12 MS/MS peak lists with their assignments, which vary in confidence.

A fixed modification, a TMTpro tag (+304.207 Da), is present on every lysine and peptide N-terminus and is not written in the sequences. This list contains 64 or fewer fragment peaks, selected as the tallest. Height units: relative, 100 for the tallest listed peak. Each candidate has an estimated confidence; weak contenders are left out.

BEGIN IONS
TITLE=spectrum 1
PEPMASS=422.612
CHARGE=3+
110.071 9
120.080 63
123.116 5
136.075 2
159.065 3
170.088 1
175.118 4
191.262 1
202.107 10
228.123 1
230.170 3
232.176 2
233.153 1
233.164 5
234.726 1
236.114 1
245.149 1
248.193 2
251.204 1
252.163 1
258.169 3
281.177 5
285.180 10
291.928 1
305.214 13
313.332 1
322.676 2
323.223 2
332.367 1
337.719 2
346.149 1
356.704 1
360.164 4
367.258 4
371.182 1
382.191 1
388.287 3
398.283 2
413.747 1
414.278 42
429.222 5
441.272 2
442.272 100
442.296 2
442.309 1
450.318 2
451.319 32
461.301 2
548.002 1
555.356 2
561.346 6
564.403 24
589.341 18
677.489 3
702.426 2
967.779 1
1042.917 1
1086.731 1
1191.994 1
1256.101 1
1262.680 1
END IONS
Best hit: no reliable match

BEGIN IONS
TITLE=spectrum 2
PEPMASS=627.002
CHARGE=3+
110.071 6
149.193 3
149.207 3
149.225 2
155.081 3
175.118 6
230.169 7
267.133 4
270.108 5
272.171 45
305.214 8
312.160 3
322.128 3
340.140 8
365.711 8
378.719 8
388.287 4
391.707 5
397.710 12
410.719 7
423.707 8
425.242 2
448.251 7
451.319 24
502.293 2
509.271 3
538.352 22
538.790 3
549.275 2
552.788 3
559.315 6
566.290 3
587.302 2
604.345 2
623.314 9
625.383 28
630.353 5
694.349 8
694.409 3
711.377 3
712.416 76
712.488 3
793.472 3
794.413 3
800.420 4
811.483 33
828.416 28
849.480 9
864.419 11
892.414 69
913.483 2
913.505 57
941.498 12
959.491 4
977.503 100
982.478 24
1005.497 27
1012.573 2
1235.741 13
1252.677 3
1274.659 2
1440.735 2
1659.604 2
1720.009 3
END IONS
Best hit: unassigned

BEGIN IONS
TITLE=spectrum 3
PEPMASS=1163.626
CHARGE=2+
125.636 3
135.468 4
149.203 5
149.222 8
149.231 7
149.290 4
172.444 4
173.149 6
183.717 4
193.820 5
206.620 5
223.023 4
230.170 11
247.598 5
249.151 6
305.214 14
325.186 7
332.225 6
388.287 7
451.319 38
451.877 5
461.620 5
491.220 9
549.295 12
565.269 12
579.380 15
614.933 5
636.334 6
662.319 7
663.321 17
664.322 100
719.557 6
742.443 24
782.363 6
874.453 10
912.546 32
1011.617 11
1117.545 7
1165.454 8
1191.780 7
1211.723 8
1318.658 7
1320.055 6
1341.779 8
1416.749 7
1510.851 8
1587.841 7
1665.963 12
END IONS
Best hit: no reliable match

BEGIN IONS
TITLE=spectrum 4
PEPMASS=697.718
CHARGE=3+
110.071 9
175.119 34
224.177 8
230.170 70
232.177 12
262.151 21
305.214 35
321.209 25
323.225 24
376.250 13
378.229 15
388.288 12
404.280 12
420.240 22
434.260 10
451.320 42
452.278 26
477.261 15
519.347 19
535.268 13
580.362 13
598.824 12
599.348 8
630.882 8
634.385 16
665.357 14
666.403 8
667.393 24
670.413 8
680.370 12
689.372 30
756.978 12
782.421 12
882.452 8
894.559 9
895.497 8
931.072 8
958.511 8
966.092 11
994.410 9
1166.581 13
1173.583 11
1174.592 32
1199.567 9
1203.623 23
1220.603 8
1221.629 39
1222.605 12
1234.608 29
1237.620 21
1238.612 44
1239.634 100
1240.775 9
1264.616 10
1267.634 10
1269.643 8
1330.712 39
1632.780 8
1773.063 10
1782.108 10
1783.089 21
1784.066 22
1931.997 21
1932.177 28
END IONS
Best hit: DDNKDIDSEK - strong, 90%
PTMs: only the fixed ones
Theoretical neutral mass: 2090.1313 Da
Bonds covered: 7 of 9
Peak assignments:
y1 +K	451.320
y2 +E	580.362
y3 +S	667.393
y4 +D	782.421
y5 +I	895.497
b1 +D	420.240
b2 +D	535.268
b5++ +NKD	598.824
intact tag	305.214

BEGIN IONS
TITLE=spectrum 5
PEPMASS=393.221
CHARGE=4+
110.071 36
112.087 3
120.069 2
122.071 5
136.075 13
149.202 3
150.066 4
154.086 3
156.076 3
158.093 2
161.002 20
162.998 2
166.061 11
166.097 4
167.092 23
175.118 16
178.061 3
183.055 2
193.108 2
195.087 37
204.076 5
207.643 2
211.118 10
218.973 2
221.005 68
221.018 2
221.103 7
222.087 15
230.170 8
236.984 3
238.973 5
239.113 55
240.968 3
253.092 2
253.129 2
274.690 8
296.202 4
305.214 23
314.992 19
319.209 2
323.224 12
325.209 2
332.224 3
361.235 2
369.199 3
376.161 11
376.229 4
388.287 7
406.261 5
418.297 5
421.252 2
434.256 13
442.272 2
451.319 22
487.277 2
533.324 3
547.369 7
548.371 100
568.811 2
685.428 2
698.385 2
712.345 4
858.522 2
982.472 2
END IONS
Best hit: EYDHNKR - strong, 85%; or something else - very weak, 15%
PTMs: only the fixed ones
Theoretical neutral mass: 1568.8556 Da
Bonds covered: 5 of 6
Peak assignments:
y1 +R	175.118
y3++ +NK	361.235
y4 +H	858.522
y5++ +D	487.277
y6++ +Y	568.811
b1 +E	434.256
b3 +YD	712.345
y1-NH3	158.093
y4-NH3++	421.252
a1	406.261
immonium H	110.071
immonium R-NH3	112.087
immonium Y	136.075
intact tag	305.214

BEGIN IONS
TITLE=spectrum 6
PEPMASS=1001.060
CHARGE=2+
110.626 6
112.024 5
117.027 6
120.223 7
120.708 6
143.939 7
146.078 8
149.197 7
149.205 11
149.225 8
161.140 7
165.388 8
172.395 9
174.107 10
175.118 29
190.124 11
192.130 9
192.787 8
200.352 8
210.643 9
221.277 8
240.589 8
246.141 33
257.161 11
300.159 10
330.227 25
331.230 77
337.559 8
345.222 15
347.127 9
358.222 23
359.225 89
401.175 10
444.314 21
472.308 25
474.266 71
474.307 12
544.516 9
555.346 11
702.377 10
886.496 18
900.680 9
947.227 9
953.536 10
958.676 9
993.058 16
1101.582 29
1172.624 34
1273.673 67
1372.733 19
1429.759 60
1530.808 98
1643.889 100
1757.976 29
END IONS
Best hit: no reliable match

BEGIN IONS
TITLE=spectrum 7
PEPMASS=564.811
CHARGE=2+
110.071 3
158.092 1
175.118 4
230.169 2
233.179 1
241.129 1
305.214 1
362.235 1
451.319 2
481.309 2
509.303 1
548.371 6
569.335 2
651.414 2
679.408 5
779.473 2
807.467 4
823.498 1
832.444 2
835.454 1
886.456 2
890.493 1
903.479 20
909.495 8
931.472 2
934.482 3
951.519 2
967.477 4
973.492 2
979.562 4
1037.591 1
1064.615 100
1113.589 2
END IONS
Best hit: unknown

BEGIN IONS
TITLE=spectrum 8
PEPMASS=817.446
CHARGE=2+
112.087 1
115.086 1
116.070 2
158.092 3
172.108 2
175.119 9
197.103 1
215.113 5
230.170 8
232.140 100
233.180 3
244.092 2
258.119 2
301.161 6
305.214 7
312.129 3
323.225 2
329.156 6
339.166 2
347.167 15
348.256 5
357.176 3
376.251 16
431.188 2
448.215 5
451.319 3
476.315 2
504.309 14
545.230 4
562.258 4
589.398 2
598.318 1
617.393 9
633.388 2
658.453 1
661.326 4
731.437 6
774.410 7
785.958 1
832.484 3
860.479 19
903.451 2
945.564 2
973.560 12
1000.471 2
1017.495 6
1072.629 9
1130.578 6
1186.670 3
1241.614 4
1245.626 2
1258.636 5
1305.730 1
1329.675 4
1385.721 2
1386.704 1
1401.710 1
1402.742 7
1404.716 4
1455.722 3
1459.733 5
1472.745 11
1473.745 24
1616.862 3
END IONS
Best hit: no peptide assigned

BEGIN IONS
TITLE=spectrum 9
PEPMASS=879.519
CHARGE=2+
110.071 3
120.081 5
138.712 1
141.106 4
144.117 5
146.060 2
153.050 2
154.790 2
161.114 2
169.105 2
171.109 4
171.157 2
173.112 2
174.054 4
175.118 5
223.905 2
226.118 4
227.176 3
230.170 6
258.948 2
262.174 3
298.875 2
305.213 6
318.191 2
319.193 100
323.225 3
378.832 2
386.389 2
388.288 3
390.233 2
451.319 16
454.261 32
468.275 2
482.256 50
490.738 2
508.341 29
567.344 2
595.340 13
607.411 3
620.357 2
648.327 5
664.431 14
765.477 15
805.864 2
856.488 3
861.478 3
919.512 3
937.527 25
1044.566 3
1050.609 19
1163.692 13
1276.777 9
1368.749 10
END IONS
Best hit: no confident match

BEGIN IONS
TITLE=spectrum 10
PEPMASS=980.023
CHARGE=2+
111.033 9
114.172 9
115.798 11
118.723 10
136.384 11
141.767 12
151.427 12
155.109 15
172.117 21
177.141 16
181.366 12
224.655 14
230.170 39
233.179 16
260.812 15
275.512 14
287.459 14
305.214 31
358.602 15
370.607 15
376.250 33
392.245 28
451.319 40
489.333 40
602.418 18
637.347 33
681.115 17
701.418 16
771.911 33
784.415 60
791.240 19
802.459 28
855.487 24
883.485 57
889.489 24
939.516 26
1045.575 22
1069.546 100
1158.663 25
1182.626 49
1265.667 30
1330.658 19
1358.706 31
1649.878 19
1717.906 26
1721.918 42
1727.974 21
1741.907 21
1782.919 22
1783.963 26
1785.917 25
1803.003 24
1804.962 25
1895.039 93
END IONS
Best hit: no reliable match

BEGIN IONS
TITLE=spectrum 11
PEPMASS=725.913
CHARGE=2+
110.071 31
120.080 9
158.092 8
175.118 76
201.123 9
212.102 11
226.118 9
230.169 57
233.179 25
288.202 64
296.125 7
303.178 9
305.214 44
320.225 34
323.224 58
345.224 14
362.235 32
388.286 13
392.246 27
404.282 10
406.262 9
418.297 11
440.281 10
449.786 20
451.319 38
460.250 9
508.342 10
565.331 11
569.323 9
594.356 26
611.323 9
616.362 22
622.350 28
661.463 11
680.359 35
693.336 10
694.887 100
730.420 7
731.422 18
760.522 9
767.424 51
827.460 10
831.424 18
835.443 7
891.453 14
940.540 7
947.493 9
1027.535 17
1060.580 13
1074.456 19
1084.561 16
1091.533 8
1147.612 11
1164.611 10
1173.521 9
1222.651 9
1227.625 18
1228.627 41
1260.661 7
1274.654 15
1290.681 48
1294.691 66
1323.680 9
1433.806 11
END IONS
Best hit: not identified

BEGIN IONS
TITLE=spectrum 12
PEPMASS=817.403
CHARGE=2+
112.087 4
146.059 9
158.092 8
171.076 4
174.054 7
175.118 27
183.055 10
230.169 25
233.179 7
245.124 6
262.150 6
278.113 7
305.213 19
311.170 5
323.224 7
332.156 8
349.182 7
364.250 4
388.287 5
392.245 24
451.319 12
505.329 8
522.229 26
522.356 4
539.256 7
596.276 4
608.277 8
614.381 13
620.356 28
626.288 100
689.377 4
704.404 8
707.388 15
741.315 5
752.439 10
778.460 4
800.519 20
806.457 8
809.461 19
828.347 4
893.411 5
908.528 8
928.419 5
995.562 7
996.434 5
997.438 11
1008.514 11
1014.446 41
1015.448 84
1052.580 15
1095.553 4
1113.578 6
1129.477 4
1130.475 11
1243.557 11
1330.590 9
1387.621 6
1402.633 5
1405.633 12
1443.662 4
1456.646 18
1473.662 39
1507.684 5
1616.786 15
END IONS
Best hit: unknown

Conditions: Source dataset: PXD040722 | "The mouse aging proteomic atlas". The sample is from Mus musculus. Proteomic atlas of aging across eight mouse tissues (aorta, brain, heart, kidney, liver, lung, gastrocnemius muscle, abdominal skin) from male mice aged 6, 15, 24 and 30 months, with 4 biological replicates per age. Whole-tissue lysates and, for five tissues, a low-soluble protein-enriched fraction were analysed with TMT16plex labelling, so each multiplexed run combines all ages. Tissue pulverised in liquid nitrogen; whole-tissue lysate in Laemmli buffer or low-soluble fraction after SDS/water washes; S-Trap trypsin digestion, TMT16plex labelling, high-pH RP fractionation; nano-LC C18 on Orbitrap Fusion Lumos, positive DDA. The enzyme used for digestion was trypsin. Instrument: Orbitrap Fusion Lumos.